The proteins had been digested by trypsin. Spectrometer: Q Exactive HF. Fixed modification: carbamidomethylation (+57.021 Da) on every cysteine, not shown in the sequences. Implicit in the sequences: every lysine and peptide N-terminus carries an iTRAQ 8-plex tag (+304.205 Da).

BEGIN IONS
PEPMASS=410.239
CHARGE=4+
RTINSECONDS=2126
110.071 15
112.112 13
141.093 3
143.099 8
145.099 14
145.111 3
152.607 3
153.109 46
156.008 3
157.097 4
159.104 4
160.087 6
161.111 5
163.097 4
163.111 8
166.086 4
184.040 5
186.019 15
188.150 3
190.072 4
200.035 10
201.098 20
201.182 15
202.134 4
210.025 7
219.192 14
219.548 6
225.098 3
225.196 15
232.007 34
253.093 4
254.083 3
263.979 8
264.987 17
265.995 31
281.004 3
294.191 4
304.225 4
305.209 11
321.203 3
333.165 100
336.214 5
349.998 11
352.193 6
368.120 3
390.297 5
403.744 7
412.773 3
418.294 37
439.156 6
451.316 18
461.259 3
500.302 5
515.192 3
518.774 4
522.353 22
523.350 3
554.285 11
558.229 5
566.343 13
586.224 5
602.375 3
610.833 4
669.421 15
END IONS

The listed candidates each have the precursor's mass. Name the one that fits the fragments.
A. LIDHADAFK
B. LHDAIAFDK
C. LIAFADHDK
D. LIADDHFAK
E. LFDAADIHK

Choice D (LIADDHFAK). Matched b and y ions by option: 5 for A, 4 for B, 6 for C, 9 for D and 3 for E.

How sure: firm
Marked peaks: 110.071: H immonium, 305.209: tag ion, 368.120: int. DDH, 390.297: a1, 403.744: y4²⁺, 418.294: b1, 439.156: int. ADDH, 451.316: y1, 461.259: y5²⁺, 518.774: y6²⁺, 522.353: y2, 554.285: y7²⁺, 610.833: y8²⁺, 669.421: y3